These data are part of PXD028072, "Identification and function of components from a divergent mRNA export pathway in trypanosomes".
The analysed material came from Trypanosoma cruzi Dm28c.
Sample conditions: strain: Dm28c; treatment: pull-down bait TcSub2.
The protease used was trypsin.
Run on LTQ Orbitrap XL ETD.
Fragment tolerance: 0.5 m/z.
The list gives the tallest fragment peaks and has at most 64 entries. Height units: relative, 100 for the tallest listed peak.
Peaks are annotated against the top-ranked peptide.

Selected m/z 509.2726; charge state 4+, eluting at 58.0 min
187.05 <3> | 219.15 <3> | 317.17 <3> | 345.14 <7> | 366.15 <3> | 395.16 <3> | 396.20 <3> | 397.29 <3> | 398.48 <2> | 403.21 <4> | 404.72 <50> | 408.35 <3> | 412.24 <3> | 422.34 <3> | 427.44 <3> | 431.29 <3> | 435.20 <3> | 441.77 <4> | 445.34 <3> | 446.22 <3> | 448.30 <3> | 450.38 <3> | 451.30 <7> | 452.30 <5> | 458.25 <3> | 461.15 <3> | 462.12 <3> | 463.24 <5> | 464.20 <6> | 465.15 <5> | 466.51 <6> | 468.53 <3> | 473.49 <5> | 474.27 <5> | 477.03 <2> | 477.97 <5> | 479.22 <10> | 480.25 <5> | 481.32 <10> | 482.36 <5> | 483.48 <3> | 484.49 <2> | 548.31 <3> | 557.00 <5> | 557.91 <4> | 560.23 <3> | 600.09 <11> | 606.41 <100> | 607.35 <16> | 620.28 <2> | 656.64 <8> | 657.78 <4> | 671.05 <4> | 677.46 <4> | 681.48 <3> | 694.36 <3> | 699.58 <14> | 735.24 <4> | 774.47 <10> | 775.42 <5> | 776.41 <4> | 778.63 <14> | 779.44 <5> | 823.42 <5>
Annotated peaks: 606.41 (y(10)++), 404.72 (y(10)+++), 699.58 (y(12)++ +GE), 778.63 (y(14)++ +SA), 219.15 (b(2) +AF), 366.15 (b(3) +F), 479.22 (b(4) +L), 694.36 (b(7) +SAG), 823.42 (b(8) +E), 600.09 (y(16)-H2O+++)
Assignment: AFFLSAGEPVDVFIHEKK (confidence 99%)
Chemical formula: C97H144N22O26
Calculated monoisotopic mass: 2033.0622 Da
Matched intensity: 48%
Cleavages seen: 6 of 17
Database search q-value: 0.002
Stretches of unproven order: A1-F2, S5-A6, P9-K18